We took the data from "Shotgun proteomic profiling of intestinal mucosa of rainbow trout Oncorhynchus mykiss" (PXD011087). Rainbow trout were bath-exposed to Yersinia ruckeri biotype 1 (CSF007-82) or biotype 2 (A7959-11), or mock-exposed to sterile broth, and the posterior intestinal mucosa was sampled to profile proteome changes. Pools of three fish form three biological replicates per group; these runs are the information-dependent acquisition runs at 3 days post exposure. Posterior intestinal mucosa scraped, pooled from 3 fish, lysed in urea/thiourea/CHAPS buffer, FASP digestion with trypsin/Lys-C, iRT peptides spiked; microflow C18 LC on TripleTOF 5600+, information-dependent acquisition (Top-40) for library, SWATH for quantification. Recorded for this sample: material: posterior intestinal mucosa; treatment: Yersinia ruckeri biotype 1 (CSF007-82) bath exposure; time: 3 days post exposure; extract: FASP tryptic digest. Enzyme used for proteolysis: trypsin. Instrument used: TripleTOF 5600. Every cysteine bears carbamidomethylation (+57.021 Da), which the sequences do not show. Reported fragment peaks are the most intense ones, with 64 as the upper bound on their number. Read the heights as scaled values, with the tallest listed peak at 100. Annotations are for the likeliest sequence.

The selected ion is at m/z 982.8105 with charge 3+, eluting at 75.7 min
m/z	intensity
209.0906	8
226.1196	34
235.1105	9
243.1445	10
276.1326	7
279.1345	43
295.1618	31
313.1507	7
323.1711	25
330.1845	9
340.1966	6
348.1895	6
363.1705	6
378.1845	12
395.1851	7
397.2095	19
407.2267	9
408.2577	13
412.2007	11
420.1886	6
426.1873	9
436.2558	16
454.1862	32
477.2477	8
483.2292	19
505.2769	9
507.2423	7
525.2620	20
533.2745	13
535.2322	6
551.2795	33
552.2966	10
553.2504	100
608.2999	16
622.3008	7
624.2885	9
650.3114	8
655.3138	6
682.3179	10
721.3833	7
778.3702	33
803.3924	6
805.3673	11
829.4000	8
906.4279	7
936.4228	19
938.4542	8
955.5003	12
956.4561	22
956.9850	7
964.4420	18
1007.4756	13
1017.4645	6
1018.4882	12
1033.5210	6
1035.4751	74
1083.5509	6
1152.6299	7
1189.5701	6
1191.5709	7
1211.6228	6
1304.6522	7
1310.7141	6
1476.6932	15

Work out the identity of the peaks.
ion	m/z
b(6)	553.2504
b(10)	1035.4751
y(2)	279.1345
int PQ	226.1196
b(8)	778.3702
int PGPALD	551.2795
b(5)	454.1862
int APGP	323.1711
y(17)++	956.4561
a(6)	525.2620
int PALD	397.2095
b(9)	964.4420
int PGPAL	436.2558
y(5)	608.2999
y(12)	1476.6932
y(9)-H2O++	533.2745
y(8)	955.5003
int PQW	412.2007
int NK	243.1445
y(3)	407.2267
b(7)	650.3114
y(8)-NH3	938.4542
y(6)	721.3833
int FQ	276.1326
int NKP	340.1966
y(9)	1083.5509
b(10)-H2O	1017.4645
int SFL	348.1895
b(12)	1189.5701

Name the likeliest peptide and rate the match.
GAGHMVPQWAPGPALDMFQSFLSNKPY
Assignment confidence: 0.99
Also possible: none

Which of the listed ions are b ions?
b5, b6, b7, b8, b9, b10 and b12.